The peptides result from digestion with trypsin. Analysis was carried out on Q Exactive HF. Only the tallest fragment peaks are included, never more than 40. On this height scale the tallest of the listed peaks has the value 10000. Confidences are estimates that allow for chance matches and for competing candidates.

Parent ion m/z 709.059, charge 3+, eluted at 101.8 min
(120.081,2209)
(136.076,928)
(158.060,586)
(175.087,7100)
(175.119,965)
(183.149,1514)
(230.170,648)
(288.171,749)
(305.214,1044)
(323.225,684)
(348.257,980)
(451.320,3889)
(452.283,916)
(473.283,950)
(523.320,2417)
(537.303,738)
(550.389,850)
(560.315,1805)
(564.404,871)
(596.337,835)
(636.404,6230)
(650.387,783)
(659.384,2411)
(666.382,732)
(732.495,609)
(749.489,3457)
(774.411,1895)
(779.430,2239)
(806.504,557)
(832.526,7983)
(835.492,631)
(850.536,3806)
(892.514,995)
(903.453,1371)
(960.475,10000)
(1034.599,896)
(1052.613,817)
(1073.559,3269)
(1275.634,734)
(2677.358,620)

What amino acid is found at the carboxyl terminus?
Arginine, i.e. R.

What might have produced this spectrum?
[TMTpro]-FALITW[Oxidation]IGEDVSGLQR, 90%

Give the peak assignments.
120.081 F immonium, 175.119 y(1), 305.214 cleaved tag, 452.283 b(1), 473.283 y(4), 523.320 b(2), 560.315 y(5), 636.404 b(3), 659.384 y(6), 749.489 b(4), 774.411 y(7), 832.526 b(5)-H2O, 850.536 b(5), 903.453 y(8), 960.475 y(9), 1034.599 b(6)-H2O, 1052.613 b(6), 1073.559 y(10), 1275.634 y(11)

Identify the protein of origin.
Coactosin-like protein (Cotl1, B0BNA5), residues 76 to 91.

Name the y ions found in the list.
y1, y4, y5, y6, y7, y8, y9, y10 and y11.